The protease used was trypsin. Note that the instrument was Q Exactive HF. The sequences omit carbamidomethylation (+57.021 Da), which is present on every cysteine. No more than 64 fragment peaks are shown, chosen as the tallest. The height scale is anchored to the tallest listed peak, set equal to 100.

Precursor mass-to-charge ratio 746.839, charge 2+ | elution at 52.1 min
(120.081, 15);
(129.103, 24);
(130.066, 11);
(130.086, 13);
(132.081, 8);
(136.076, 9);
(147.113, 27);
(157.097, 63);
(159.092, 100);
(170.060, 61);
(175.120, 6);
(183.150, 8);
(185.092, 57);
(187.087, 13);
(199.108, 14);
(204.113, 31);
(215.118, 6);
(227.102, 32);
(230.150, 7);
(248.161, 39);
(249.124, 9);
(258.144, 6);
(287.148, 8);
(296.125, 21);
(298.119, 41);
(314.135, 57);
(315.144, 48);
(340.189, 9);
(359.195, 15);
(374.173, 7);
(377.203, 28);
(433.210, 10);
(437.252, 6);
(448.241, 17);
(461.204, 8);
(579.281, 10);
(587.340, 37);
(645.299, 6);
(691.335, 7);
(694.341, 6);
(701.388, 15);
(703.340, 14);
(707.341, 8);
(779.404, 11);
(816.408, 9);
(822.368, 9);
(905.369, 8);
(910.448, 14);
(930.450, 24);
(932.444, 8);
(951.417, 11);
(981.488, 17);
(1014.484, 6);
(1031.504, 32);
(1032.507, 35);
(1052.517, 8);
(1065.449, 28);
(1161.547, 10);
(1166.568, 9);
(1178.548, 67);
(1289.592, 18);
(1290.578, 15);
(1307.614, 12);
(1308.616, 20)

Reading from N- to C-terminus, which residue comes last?
Lysine (K)

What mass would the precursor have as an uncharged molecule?
Subtract 1.00728 from the m/z and multiply the result by 2: 1491.663 Da.

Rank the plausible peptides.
{"WQLNEDQMATEK": "high, 98%"}

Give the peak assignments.
Imm-W (159.092), y10 (1178.548), b2 (315.144), b2-NH3 (298.119), y3 (377.203), y9 (1065.449), y1 (147.113), y1-H2O (129.103), y4 (448.241), y3-H2O (359.195), y1-NH3 (130.086), y8 (951.417), y5 (579.281), y7 (822.368), y6 (707.341), a2 (287.148), y2-H2O (258.144)

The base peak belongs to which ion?
m/z 159.092 is Imm-W: the immonium ion of tryptophan.

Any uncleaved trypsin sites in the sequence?
There are none.

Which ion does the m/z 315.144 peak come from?
What appears at m/z 315.144 is b2, namely the first 2 residues (WQ), charge 1+.